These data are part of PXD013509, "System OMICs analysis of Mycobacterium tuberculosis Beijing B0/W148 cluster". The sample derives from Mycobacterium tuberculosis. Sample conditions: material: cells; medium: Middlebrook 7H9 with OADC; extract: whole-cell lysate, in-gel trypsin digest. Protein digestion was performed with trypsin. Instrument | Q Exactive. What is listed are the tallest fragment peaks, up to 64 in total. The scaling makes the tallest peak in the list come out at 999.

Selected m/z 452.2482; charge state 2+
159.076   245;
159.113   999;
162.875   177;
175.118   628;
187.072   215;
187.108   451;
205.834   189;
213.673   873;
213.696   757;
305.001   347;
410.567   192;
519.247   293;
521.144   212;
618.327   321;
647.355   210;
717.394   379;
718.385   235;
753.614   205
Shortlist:
* SVVVEQSR: 99%
Elemental formula: C37H66N12O14
Theoretical neutral mass: 902.4821 Da
Explained intensity: 44%
Precursor neutral mass: 902.482 Da
Residues the ladder does not order: S1-V2, E5-S7
Fragment annotation: a2 159.113, y1 175.118, b2 187.108, y6 717.394, y5 618.327, y4 519.247